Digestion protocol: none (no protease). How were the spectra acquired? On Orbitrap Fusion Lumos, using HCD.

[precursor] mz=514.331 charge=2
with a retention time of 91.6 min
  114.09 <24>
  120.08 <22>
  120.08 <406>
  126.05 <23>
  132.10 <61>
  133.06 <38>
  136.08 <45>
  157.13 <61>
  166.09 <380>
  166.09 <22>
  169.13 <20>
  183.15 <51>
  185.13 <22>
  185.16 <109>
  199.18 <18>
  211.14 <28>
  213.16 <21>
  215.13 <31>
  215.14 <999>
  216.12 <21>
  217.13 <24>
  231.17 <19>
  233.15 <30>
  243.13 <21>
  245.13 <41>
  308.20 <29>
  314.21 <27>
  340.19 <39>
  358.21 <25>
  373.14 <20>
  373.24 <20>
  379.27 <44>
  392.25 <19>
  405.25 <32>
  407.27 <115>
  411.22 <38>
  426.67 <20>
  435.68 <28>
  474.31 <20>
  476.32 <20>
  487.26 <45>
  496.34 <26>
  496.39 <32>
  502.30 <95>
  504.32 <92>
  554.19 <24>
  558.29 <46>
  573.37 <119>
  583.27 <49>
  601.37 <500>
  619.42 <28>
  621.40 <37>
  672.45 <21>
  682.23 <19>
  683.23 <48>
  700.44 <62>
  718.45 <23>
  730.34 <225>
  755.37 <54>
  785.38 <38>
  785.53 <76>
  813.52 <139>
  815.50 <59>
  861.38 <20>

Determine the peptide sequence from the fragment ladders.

The neutral mass of the precursor (m/z 514.331, 2+) is 1026.647 Da.

y series (read from the C-terminus; start 19.018, water plus a proton):
y2 215.14: +196.12 = a gap that could be P + V
y3 314.21: +99.07 = V
y ion 621.40: +307.19 = an unresolved gap
y ion 718.45: +97.05 = P
y ion 815.50: +97.05 = P
From the final y ion to the full peptide (MH+): 212.15 = a gap that could be L/I + V

Series: b; read from: N-terminus; start: a proton (1.007):
b2 213.16: +212.15 = a gap that could be L/I + V
b4 407.27: +194.11 = a mass that would fit P + P
b5 504.32: +97.05 = P
b6 601.37: +97.05 = P
b8 813.52: +212.15 = a gap that could be L/I + V
From the last b ion to the whole peptide (MH+ - H2O): 196.12 = a gap that could be P + V

Joining the ladders at b 601.37 and y 314.21: 113.08 = L/I

So far the sequence reads (212.15 Da)PPPPLV(196.12 Da), with masses in place of the unread parts. Leu and Ile weigh the same, so both are written L.

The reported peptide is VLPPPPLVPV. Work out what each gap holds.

The gap of 212.15 is VL, calculated 212.152.
The gap of 196.12 is PV, calculated 196.121.
Total: 1026.648 Da calculated, 1026.647 Da from the precursor.

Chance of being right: 99%
Annotated peaks: int LP-28 183.15; a2 185.16; int LP 211.14; b2 213.16; y2 215.14; int LPP 308.20; y3 314.21; a4 379.27; int LPPP 405.25; b4 407.27; a5 476.32; int PPPPL 502.30; b5 504.32; a6 573.37; b6 601.37; y6 621.40; y7 718.45; a8 785.53; b8 813.52; y8 815.50